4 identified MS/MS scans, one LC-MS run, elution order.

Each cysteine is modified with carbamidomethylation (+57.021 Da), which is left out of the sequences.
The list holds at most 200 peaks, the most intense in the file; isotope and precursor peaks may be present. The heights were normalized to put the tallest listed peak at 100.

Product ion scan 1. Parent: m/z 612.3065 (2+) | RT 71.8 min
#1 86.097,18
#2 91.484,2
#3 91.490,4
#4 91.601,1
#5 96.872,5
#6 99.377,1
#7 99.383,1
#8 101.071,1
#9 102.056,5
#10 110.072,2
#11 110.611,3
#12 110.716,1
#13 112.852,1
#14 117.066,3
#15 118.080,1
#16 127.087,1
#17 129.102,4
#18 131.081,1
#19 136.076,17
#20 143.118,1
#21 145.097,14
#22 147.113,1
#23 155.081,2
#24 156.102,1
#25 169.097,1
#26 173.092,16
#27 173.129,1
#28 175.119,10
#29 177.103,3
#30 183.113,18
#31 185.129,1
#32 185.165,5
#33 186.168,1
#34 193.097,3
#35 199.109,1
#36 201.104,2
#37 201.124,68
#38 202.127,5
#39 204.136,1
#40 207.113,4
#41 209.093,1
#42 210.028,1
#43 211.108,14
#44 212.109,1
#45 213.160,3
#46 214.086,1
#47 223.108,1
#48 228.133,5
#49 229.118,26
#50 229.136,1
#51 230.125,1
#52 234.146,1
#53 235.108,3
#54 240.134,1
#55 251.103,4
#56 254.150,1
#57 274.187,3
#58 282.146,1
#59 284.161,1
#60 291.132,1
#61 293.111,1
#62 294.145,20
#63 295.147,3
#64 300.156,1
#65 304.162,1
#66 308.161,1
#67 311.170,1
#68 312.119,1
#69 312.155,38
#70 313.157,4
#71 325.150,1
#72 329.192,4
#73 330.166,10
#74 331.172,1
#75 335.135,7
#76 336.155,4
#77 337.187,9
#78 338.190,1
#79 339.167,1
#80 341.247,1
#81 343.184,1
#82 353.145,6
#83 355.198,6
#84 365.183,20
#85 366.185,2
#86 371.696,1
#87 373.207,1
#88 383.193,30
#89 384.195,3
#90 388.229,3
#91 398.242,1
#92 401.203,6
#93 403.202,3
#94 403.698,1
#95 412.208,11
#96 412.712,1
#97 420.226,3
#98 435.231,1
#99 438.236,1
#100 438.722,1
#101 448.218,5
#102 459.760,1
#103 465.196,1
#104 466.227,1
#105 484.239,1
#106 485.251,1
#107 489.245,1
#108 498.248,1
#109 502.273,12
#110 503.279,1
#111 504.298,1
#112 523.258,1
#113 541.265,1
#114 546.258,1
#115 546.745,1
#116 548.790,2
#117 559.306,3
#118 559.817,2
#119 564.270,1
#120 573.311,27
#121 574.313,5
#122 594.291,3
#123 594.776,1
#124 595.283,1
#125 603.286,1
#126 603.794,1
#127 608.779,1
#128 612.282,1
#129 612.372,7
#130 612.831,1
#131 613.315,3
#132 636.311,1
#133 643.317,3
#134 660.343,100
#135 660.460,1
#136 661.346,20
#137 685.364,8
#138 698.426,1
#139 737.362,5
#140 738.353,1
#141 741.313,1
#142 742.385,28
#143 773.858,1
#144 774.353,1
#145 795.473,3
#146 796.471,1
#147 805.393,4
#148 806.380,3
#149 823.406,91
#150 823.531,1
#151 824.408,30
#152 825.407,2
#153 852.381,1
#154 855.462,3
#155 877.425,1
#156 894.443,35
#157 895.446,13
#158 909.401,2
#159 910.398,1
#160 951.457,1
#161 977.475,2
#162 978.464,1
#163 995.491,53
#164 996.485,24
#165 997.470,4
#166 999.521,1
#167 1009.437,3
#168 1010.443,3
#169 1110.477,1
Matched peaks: 660.343 y6, 823.406 y7, 201.124 a2, 995.491 y9, 312.155 b3-H2O, 894.443 y8, 824.408 y7 isotope, 383.193 b4-H2O, 573.311 y5, 229.118 b2, 661.346 y6 isotope, 136.076 immonium Y, 173.092 internal TA, 145.097 internal TA-CO, 211.108 b2-H2O, 895.446 y8 isotope, 502.273 y4, 412.208 y7++, 330.166 b3, 175.119 y1, 401.203 b4, 574.313 y5 isotope, 102.056 a1, 202.127 a2 isotope, 313.157 b3-H2O isotope, 207.113 internal AY-CO, 251.103 internal YS, 805.393 y7-H2O, 336.155 internal TAY, 806.380 y7-NH3, 384.195 b4-H2O isotope, 388.229 y3, 274.187 y2, 235.108 internal AY, 643.317 y6-NH3, 403.202 y7-H2O++, 977.475 y9-H2O, 825.407 y7 2nd isotope, 155.081 internal TA-H2O, 412.712 y7++ isotope, 489.245 y9-H2O++, 603.794 precursor-NH3++, 373.207 a4, 503.279 y4 isotope, 498.248 y9++, 978.464 y9-NH3, 438.722 y8-H2O++, 546.258 b5-H2O, 564.270 b5, 223.108 internal YS-CO, 877.425 y8-NH3, 403.698 y7-NH3++, 230.125 b2 isotope, 485.251 y4-NH3, 331.172 b3 isotope, 212.109 b2-H2O isotope
Putative peptide: EVTAYSANNVR
Assignment confidence: confident, 99%

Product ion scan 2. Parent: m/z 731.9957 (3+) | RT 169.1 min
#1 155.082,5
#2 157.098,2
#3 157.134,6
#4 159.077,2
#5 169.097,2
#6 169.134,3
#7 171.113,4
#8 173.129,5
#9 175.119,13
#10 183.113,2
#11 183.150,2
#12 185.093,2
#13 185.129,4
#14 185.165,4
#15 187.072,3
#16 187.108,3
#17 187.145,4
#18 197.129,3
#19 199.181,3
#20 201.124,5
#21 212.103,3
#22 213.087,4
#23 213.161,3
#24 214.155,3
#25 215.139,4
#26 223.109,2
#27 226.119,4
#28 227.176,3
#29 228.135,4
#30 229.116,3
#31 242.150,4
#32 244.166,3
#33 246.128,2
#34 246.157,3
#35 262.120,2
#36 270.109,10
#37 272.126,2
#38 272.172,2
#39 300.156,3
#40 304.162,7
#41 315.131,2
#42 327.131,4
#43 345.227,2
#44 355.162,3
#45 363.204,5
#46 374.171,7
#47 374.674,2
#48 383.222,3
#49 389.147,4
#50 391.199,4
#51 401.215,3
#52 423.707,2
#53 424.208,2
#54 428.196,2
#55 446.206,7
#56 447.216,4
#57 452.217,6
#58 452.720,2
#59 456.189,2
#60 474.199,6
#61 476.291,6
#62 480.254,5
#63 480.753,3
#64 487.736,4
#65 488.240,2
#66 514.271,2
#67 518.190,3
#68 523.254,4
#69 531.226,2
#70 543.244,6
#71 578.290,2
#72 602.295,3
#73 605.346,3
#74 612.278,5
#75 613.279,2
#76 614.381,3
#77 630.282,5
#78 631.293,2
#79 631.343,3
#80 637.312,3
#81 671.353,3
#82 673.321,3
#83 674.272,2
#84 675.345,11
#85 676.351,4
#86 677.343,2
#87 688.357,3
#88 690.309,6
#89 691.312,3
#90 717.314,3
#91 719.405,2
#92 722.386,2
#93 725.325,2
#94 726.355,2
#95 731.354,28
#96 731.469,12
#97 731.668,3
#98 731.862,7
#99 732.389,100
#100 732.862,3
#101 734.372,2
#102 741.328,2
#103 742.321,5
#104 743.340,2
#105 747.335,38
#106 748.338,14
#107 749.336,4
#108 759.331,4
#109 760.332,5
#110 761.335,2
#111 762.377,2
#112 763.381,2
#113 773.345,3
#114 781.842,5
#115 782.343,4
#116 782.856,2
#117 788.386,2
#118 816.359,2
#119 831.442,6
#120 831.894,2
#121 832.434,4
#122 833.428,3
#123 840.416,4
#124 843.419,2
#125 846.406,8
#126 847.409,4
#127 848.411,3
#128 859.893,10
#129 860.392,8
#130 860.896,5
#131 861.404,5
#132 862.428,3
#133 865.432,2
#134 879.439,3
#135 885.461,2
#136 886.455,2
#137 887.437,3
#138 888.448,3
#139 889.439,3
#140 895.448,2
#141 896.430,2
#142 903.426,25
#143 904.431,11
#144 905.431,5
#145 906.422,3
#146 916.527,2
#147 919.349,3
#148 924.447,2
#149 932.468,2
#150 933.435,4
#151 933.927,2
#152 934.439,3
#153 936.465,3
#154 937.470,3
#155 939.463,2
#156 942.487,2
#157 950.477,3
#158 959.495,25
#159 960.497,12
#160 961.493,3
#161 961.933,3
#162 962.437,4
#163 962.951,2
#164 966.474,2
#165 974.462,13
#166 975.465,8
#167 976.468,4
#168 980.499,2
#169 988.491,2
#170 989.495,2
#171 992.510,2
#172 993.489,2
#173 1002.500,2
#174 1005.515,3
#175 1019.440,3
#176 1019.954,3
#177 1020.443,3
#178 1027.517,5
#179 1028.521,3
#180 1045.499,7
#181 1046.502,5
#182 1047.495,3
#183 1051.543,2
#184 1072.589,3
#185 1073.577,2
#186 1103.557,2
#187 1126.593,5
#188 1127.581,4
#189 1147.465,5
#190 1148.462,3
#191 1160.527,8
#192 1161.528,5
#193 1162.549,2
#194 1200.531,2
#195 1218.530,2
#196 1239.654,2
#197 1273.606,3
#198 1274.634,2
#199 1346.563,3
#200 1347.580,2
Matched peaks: 747.335 y6, 903.426 y8, 748.338 y6 isotope, 974.462 y9, 175.119 y1, 904.431 y8 isotope, 859.893 y16++, 270.109 b3, 975.465 y9 isotope, 1160.527 y11, 846.406 y7, 860.392 y16++ isotope, 1045.499 y10, 446.206 a5, 374.171 y6++, 452.217 y8++, 543.244 y4, 690.309 y5, 474.199 b5, 1161.528 y11 isotope, 612.278 b7-H2O, 905.431 y8 2nd isotope, 760.332 b8 isotope, 781.842 y14++, 860.896 y16++ 2nd isotope, 201.124 internal VE-CO, 1046.502 y10 isotope, 861.404 y16++ 3rd isotope, 630.282 b7, 1147.465 b11, 155.082 b2, 327.131 b4, 389.147 internal VEC, 228.135 internal AGV, 782.343 y14++ isotope, 962.437 y18++ isotope, 933.435 y17++, 847.409 y7 isotope, 749.336 y6 2nd isotope, 759.331 b8, 213.087 internal PD, 976.468 y9 2nd isotope, 487.736 y9++, 523.254 y10++, 717.314 y13++, 300.156 internal LDA, 229.116 internal VE, 246.157 y2, 518.190 internal ECLD, 383.222 y3, 919.349 b9, 1148.462 b11 isotope, 1346.563 b14, 637.312 y12++, 187.072 internal DA, 602.295 a7, 691.312 y5 isotope, 961.933 y18++, 1273.606 y12, 848.411 y7 2nd isotope, 1019.440 y19++, 725.325 precursor-H2O+++, 262.120 internal GFG, 761.335 b8 2nd isotope, 374.674 y6++ isotope, 613.279 b7-H2O isotope, 456.189 b5-H2O, 488.240 y9++ isotope, 423.707 y7++, 272.126 y4++, 159.077 internal DA-CO, 531.226 b6, 452.720 y8++ isotope, 315.131 internal DAAG, 424.208 y7++ isotope, 741.328 b8-H2O, 185.093 internal PD-CO, 157.098 internal GV
Putative peptide: GPDGFGVECLDAAGVGFCHAR isolated at M+2
Assignment confidence: confident, 99%

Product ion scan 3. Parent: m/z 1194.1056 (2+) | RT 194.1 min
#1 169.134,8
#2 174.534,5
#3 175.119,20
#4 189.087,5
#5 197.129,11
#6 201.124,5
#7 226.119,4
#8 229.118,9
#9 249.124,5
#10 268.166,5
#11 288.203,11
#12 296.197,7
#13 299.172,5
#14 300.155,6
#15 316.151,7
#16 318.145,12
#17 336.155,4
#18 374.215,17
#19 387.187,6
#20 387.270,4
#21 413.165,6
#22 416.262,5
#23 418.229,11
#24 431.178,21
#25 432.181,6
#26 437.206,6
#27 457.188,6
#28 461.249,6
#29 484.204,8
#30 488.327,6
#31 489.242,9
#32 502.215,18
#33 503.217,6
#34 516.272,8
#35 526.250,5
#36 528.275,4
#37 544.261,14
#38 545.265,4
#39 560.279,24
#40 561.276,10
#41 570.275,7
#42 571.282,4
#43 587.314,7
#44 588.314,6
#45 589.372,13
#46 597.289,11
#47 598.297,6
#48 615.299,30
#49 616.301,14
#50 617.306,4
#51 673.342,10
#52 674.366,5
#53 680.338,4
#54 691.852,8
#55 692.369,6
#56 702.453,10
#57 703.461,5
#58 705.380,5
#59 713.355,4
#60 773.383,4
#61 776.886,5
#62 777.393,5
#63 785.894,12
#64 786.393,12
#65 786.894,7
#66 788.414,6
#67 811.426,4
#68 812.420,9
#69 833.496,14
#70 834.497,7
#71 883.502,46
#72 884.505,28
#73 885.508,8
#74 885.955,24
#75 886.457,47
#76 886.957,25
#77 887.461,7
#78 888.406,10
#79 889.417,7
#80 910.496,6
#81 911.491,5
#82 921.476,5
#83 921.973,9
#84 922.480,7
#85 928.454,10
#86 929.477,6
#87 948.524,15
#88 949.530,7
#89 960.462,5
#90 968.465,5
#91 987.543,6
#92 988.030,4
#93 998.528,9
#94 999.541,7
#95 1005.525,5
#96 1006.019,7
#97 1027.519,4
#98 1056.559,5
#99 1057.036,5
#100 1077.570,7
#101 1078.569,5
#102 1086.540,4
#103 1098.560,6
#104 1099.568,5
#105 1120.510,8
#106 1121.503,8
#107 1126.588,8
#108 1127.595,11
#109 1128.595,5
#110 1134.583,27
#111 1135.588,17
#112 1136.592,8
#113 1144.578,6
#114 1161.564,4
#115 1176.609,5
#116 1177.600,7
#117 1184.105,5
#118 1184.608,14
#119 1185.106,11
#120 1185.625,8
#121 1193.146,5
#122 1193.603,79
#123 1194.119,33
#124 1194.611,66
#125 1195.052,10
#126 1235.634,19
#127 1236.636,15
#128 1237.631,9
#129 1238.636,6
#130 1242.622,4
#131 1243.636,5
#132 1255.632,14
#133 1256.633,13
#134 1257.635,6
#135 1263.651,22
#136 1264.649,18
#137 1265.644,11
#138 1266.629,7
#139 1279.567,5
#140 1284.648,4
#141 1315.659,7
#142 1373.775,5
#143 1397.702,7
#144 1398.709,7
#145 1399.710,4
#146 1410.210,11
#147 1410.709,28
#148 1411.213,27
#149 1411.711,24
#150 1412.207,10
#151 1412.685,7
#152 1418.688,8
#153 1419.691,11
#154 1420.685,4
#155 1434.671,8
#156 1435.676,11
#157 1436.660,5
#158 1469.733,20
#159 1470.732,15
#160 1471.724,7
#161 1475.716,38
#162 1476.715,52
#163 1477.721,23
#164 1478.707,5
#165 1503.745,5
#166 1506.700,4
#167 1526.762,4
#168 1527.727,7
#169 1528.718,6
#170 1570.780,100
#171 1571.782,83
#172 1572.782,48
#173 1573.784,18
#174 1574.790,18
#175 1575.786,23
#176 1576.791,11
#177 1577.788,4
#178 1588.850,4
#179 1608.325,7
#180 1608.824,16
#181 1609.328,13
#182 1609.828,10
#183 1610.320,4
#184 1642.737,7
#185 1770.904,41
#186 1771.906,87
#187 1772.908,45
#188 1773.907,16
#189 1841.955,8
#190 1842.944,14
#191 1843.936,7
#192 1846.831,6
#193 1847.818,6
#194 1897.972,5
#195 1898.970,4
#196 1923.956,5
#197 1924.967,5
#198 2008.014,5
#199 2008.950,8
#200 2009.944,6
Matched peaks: 1771.906 y16 isotope, 1476.715 y13 isotope, 886.457 y16++ isotope, 883.502 y8, 1772.908 y16 2nd isotope, 1770.904 y16, 1475.716 y13, 615.299 b6, 884.505 y8 isotope, 886.957 y16++ 2nd isotope, 560.279 y5, 885.955 y16++, 1477.721 y13 2nd isotope, 431.178 b4, 175.119 y1, 374.215 y3, 1773.907 y16 3rd isotope, 1184.608 precursor-H2O++ isotope, 1255.632 y11, 616.301 b6 isotope, 544.261 b5, 1842.944 y17 isotope, 1256.633 y11 isotope, 597.289 b6-H2O, 1185.106 precursor-H2O++ 2nd isotope, 1127.595 y10 isotope, 1419.691 y12 isotope, 921.973 y17++ isotope, 998.528 y9, 489.242 y4, 1418.688 y12, 885.508 y8 2nd isotope, 1841.955 y17, 1126.588 y10, 922.480 y17++ 2nd isotope, 296.197 internal PVV, 887.461 y16++ 3rd isotope, 316.151 b3, 1843.936 y17 2nd isotope, 1257.635 y11 2nd isotope, 910.496 b9, 300.155 internal DLA, 432.181 b4 isotope, 598.297 b6-H2O isotope, 413.165 b4-H2O, 1128.595 y10 2nd isotope, 921.476 y17++, 911.491 b9 isotope, 268.166 internal APV, 526.250 b5-H2O, 1184.105 precursor-H2O++, 811.426 b8, 1420.685 y12 2nd isotope, 617.306 b6 2nd isotope, 545.265 b5 isotope
Putative peptide: SDLDLAPVVGYEQDPLIADQAR isolated at M+2
Assignment confidence: confident, 99%

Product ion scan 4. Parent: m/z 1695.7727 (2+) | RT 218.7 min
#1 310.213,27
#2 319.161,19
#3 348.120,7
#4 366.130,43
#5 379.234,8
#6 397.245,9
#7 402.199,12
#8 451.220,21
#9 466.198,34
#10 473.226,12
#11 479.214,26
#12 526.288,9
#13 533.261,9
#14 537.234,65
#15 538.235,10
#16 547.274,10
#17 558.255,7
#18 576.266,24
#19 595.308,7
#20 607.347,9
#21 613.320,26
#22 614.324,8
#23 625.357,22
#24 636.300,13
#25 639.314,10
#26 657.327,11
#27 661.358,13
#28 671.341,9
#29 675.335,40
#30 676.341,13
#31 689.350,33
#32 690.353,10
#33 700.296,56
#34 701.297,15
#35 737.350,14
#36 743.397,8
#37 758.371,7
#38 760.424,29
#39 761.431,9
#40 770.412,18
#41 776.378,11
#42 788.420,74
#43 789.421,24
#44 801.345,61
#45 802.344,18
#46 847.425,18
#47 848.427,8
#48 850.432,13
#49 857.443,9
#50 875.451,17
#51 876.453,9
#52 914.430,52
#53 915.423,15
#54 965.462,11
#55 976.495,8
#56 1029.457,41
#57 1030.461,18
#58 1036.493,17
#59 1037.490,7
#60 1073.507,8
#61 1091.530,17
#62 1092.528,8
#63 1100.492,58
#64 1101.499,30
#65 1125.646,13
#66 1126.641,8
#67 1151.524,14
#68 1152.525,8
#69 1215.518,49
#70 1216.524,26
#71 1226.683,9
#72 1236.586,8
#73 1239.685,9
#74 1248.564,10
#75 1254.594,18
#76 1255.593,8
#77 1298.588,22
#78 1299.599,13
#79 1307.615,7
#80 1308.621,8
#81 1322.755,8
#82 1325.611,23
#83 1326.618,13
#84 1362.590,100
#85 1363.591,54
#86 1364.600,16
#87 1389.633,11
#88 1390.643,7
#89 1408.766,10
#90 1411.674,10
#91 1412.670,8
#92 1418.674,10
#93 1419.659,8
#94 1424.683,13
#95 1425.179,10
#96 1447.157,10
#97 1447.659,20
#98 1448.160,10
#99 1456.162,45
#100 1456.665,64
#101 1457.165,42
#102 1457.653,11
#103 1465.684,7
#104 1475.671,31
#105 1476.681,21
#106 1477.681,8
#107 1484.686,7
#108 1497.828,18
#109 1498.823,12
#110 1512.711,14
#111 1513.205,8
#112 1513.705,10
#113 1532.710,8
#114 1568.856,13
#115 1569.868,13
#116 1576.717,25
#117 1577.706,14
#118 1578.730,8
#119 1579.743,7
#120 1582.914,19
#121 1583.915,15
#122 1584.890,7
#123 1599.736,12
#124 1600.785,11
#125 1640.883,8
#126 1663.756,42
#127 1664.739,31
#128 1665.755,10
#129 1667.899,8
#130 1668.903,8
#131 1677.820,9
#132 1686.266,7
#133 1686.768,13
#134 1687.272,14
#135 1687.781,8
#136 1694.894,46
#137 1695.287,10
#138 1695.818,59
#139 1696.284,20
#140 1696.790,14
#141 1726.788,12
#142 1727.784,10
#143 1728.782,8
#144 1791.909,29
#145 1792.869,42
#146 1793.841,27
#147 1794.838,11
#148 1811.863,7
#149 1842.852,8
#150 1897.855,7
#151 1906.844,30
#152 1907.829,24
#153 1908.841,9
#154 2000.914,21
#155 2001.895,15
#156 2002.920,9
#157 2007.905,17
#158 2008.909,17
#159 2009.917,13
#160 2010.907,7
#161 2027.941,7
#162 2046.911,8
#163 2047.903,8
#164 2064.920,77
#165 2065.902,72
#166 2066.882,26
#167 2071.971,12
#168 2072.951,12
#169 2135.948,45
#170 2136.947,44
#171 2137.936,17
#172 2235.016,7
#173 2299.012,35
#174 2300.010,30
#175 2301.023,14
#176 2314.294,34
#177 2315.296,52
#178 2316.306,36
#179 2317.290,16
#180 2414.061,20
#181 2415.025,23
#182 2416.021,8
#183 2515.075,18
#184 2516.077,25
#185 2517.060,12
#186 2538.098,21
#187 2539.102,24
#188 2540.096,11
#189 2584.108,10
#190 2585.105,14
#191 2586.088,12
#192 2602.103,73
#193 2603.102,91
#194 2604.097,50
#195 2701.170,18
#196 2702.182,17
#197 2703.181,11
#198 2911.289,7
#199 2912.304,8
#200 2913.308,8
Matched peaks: 1362.590 y12, 2603.102 y24 isotope, 2064.920 y19, 788.420 b7, 2602.103 y24, 537.234 y5, 1456.665 y27++ isotope, 801.345 y7, 1100.492 y10, 700.296 y6, 1363.591 y12 isotope, 914.430 y8, 2604.097 y24 2nd isotope, 1215.518 y11, 1456.162 y27++, 2135.948 y20, 2136.947 y20 isotope, 366.130 b3, 1663.756 y15, 1457.165 y27++ 2nd isotope, 1029.457 y9, 2299.012 y21, 466.198 y4, 689.350 b6, 1475.671 y13, 1101.499 y10 isotope, 2300.010 y21 isotope, 1906.844 y17, 760.424 a7, 310.213 internal PLV, 1216.524 y11 isotope, 479.214 b4, 613.320 internal PLVSTD, 2516.077 y23 isotope, 1576.717 y14, 789.421 b7 isotope, 576.266 b5, 1325.611 b12, 1298.588 y12-CH4SO, 1476.681 y13 isotope, 2000.914 y19-CH4SO, 451.220 a4, 1447.659 y27-NH3++, 2414.061 y22, 319.161 y3, 770.412 b7-H2O, 1254.594 b11, 802.344 y7 isotope, 1030.461 y9 isotope, 2701.170 y25, 2515.075 y23, 1091.530 b10, 2137.936 y20 2nd isotope, 2008.909 y18 isotope, 2007.905 y18, 1036.493 y10-CH4SO, 2702.182 y25 isotope, 875.451 b8, 1364.600 y12 2nd isotope, 701.297 y6 isotope, 1512.711 y28++, 2585.105 y24-H2O isotope, 737.350 y7-CH4SO, 1151.524 y11-CH4SO, 2301.023 y21 2nd isotope, 1687.272 precursor-H2O++ 2nd isotope, 1299.599 y12-CH4SO isotope, 1686.768 precursor-H2O++ isotope, 1326.618 b12 isotope, 636.300 y6-CH4SO, 661.358 a6, 2009.917 y18 2nd isotope, 850.432 y8-CH4SO, 1726.788 b16, 402.199 y4-CH4SO, 2586.088 y24-H2O 2nd isotope, 2517.060 y23 2nd isotope, 2703.181 y25 2nd isotope, 965.462 y9-CH4SO, 1447.157 y27-H2O++, 2584.108 y24-H2O, 538.235 y5 isotope, 1727.784 b16 isotope, 690.353 b6 isotope, 1513.705 y28++ 2nd isotope, 1411.674 y13-CH4SO, 1448.160 y27-NH3++ isotope, 761.431 a7 isotope, 857.443 b8-H2O, 397.245 internal PLVS, 876.453 b8 isotope, 671.341 b6-H2O, 1728.782 b16 2nd isotope, 1842.852 y17-CH4SO, 2047.903 y19-H2O isotope, 2912.304 y27 isotope, 1255.593 b11 isotope, 2046.911 y19-H2O, 1092.528 b10 isotope, 976.495 b9, 1073.507 b10-H2O, 1477.681 y13 2nd isotope, 1152.525 y11-CH4SO isotope, 1513.205 y28++ isotope, 1236.586 b11-H2O, 2913.308 y27 2nd isotope, 614.324 internal PLVSTD isotope, 1687.781 precursor-H2O++ 3rd isotope, 1308.621 b12-H2O isotope, 1412.670 y13-CH4SO isotope, 2235.016 y21-CH4SO, 2911.289 y27, 1897.855 b18-NH3, 2010.907 y18 3rd isotope, 558.255 b5-H2O, 1686.266 precursor-H2O++, 1307.615 b12-H2O, 2027.941 b19, 348.120 b3-H2O, 1465.684 b14-H2O, 1037.490 y10-CH4SO isotope
Putative peptide: YSDLPLVSTDYAGTNESTIFDADLTYAM[Oxidation]GDK isolated at M+1
Assignment confidence: confident, 99%

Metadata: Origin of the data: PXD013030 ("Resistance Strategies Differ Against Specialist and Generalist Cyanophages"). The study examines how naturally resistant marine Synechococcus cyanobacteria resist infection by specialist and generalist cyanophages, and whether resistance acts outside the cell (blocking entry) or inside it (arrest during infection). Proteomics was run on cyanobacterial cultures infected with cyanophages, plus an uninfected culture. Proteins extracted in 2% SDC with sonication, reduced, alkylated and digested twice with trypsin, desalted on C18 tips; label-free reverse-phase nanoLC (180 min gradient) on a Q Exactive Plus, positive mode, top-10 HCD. Sample details: organism: Synechococcus; treatment: cyanophage infection. Proteolysis was carried out with trypsin. Dissociation method: HCD.